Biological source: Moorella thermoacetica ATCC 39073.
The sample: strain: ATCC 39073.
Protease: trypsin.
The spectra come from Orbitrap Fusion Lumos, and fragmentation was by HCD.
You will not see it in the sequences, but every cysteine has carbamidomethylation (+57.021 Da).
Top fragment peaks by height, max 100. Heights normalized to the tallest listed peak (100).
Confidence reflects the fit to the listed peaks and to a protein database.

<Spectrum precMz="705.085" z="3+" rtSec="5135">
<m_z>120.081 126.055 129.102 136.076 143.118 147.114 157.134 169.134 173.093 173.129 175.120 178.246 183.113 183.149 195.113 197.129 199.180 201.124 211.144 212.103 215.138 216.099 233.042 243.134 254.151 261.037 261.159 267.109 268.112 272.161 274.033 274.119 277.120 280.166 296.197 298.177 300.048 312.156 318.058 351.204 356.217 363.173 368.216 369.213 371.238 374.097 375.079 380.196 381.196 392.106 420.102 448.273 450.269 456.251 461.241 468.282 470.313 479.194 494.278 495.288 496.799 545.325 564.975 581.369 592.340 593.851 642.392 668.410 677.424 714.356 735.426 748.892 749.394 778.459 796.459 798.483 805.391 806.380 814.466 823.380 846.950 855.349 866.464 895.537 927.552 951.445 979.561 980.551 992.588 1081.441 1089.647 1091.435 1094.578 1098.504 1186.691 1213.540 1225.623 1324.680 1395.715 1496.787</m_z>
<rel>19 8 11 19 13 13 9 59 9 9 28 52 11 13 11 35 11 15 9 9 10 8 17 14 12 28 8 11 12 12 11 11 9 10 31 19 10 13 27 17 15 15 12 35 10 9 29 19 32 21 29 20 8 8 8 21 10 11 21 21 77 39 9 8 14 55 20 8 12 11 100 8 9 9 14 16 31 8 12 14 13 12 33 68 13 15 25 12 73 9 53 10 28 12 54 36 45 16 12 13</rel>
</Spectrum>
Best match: VTLITASQLPPPPGVTAVPVR [99%]
Mods: none
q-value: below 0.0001
Source protein: Coenzyme A biosynthesis bifunctional protein CoaBC (coaBC, Q2RK29)
Position in protein: 231-251
Observed mass: 2112.233 Da
Residues whose order the peaks leave open: V1-T2, L3-Q8, G14-V15, T16-A17, P19-V20
Explained peaks: y10 2+ = 496.80; y10 = 992.59; y9 = 895.54; y12 2+ = 593.85; y12 = 1186.69; y11 = 1089.65; y11 2+ = 545.33; int TAVP = 369.21; b3-H2O = 296.20; y1 = 175.12; y6 = 642.39; y9 2+ = 448.27; int PPGV = 351.20; y8 = 798.48; b2 = 201.12; b8-H2O = 796.46; b9 = 927.55; int VTA = 272.16; b8 = 814.47; int PGV = 254.15; b2-H2O = 183.11; y3 = 371.24; y4 = 470.31; a2 = 173.13; b6-H2O = 581.37